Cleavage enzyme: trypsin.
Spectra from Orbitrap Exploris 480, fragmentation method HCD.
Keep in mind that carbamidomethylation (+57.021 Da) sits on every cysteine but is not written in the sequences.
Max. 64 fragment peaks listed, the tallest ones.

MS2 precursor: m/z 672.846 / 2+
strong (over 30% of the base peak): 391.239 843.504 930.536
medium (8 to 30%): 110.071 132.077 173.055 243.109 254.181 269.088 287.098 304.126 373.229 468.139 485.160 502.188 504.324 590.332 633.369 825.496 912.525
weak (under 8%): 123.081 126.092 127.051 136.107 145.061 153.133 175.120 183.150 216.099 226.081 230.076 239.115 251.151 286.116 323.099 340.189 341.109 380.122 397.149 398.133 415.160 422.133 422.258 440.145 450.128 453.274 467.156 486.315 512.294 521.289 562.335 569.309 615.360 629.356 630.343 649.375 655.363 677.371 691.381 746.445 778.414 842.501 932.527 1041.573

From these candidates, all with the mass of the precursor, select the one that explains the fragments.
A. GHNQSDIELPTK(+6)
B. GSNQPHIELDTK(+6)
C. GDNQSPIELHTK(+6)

C

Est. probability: 99%
Peak labels: 153.133 is y1, 254.181 is y2, 391.239 is y3, 504.324 is y4, 633.369 is y5, 746.445 is y6, 843.504 is y7, 422.258 is y7^2, 930.536 is y8, 173.055 is b2, 287.098 is b3, 415.160 is b4, 502.188 is b5, 136.107 is y1-NH3, 373.229 is y3-H2O, 486.315 is y4-H2O, 615.360 is y5-H2O, 825.496 is y7-H2O, 912.525 is y8-H2O, 1041.573 is y9-NH3, 521.289 is y9-NH3^2, 269.088 is b3-H2O, 397.149 is b4-H2O, 398.133 is b4-NH3, 485.160 is b5-NH3, 145.061 is a2, 216.099 is int(QS), 230.076 is int(DN), 239.115 is int(HT), 243.109 is int(NQ), 251.151 is int(LH), 340.189 is int(PIE), 453.274 is int(PIEL), 590.332 is int(PIELH), 691.381 is int(PIELHT), 110.071 is Imm-H